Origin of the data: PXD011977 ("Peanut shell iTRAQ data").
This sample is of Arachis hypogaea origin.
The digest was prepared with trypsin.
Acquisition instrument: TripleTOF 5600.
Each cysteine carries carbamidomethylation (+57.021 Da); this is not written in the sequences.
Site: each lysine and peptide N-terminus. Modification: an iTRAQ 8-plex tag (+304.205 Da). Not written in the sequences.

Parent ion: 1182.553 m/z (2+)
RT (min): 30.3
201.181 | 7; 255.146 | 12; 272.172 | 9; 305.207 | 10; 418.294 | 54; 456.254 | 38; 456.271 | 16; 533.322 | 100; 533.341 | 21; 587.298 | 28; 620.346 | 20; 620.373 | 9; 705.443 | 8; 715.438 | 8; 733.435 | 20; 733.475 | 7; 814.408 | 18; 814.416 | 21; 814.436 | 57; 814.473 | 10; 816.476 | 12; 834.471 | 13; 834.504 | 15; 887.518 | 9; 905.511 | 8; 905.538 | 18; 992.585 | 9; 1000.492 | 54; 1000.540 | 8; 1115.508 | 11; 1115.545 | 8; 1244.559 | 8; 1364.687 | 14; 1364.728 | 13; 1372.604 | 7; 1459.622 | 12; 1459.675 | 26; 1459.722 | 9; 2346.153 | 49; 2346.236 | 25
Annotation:
- 272.172: y2
- 456.254: y4
- 587.298: y5
- 814.416: y7
- 1000.492: y9
- 1115.508: y10
- 1244.559: y11
- 1372.604: y12
- 1459.622: y13
- 418.294: b1
- 533.322: b2
- 620.346: b3
- 733.435: b4
- 834.471: b5
- 905.511: b6
- 1364.687: b10
- 255.146: y2-NH3
- 715.438: b4-H2O
- 816.476: b5-H2O
- 887.518: b6-H2O
- 705.443: a4
Rank 1: LDSLTASQEDADNIMPSPR
Certainty: 99%
PTMs: only the fixed ones
Monoisotopic mass: 2363.1582 Da
Matched intensity: 58%
Precursor neutral mass: 2363.091 Da
Residues the ladder does not order: A11-D12, N13-I14, P16-S17, P18-R19